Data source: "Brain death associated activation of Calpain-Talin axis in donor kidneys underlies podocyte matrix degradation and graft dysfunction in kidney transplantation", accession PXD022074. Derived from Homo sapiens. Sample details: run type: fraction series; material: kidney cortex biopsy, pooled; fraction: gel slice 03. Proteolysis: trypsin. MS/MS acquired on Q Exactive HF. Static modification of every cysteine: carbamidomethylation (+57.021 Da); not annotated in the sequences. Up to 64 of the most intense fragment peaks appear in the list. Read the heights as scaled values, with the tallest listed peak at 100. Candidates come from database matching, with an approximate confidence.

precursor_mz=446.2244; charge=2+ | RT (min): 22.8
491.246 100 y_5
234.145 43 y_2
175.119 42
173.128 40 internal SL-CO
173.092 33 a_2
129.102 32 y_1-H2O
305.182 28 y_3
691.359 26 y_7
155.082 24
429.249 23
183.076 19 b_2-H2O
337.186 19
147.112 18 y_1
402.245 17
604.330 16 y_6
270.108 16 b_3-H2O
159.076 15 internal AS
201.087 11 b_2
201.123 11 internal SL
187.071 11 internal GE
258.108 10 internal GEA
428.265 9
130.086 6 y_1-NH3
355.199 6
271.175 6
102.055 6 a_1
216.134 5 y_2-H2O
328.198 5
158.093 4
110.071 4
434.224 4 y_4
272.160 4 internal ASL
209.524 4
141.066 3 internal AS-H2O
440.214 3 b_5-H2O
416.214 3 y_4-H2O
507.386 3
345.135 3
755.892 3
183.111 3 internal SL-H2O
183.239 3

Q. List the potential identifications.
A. EASLGEASK
Reliability: 0.99

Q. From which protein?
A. Spectrin beta chain, non-erythrocytic 1 (SPTBN1, Q01082), residues 1055 to 1063.

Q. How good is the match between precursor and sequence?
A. Error -0.3 ppm vs. calculated m/z 446.2245.